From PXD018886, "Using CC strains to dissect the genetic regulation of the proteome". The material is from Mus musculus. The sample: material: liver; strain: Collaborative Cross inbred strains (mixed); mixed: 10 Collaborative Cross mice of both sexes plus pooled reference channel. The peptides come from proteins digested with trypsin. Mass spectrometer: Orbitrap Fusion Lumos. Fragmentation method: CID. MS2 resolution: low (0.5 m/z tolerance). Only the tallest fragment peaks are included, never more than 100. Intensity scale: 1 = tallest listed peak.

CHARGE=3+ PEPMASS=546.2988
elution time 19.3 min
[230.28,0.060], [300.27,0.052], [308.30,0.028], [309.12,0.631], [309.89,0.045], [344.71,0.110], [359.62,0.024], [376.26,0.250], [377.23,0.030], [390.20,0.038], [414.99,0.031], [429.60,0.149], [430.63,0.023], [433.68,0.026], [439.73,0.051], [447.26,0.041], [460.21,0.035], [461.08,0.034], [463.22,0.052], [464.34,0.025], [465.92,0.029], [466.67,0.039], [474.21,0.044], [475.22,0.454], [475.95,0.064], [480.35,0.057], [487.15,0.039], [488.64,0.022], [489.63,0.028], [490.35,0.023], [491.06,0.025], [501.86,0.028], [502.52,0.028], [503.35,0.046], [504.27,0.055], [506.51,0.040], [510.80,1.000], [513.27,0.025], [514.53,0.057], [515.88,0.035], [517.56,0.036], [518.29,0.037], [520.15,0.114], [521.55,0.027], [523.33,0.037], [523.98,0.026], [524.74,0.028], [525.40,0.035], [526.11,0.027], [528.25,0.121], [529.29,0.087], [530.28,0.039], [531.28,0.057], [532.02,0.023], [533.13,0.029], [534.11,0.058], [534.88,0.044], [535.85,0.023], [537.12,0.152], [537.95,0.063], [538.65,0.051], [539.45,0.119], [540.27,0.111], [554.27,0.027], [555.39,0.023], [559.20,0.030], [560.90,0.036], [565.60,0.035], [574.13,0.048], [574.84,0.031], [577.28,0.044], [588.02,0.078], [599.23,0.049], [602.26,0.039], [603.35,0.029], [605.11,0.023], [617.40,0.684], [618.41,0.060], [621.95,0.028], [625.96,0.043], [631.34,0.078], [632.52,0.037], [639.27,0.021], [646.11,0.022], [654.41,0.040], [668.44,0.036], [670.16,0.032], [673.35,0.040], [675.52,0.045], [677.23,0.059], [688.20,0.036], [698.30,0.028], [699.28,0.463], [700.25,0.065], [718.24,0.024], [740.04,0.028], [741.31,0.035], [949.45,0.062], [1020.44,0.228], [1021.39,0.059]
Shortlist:
1. [+229.1629]-ILDM[+15.9949]C[+57.0215]AAPGSK[+229.1629], probability 99%
PTMs: a TMT 6/10/11-plex tag on the N-terminus, oxidation on M4, carbamidomethylation on C5 and a TMT 6/10/11-plex tag on K11; Theoretical neutral mass: 1635.8730 Da; Explained intensity: 47%; Bonds covered: 5 of 10; Source protein: RNA cytosine C(5)-methyltransferase NSUN2 (Nsun2, Q1HFZ0)
Explained peaks: 376.26 y1 | 463.22 y2 | 520.15 y3 | 617.40 y4 | 309.12 y4^2 | 344.71 y5^2 | 949.45 b6 | 475.22 b6^2 | 1020.44 b7 | 510.80 b7^2 | 377.23 y1 M+1 | 618.41 y4 M+1 | 1021.39 b7 M+1